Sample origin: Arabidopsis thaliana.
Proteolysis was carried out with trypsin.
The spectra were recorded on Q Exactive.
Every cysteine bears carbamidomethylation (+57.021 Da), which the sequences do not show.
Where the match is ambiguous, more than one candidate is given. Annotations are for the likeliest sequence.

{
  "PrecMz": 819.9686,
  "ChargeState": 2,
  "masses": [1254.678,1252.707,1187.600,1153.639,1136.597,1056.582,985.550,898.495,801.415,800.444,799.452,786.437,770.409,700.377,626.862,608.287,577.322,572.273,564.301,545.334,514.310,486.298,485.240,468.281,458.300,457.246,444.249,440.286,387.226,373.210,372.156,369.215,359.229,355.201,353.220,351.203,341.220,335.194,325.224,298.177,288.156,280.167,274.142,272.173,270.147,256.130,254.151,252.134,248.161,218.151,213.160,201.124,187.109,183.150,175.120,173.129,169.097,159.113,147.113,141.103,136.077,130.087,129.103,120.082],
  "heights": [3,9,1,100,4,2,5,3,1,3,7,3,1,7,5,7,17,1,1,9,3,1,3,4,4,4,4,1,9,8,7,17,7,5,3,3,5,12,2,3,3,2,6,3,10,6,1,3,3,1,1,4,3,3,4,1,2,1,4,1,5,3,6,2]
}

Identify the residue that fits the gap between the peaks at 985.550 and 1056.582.
Between the peaks lies a gap of 71.032, matching alanine (A), for which the residue mass is 71.037.

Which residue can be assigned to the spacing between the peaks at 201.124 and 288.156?
They sit 87.032 apart, and that matches serine (S) (residue mass 87.032).

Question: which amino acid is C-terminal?
Residue: arginine (R).

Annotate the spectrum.
1153.64 y11, 369.22 b4-H2O, 577.32 y11²⁺, 270.15 b3-H2O, 387.23 b4, 1252.71 y12, 373.21 internal SSVV, 359.23 a4, 799.45 y7, 700.38 y6, 256.13 internal PAS, 274.14 internal SSV, 355.20 internal VPAS, 985.55 y9, 626.86 y12²⁺, 468.28 b5-H2O, 1136.60 y11-NH3, 201.12 b2, 175.12 y1, 458.30 a5, 272.17 y2, 187.11 internal SV, 514.31 y4, 288.16 b3, 169.10 internal PA, 1056.58 y10, 486.30 b5, 141.10 internal PA-CO, 173.13 a2, 159.11 internal SV-CO

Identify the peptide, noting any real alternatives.
LSSVVPASVVGENKPR
Est. probability: 0.99
Also possible: none in contention

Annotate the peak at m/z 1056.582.
m/z 1056.582, ion y10, the last 10 residues (ASVVGENKPR), charge 1+.

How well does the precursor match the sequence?
Theoretical m/z 819.9623; mass error +7.7 ppm.

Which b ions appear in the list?
b2, b3, b4 and b5.

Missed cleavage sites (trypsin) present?
No missed sites.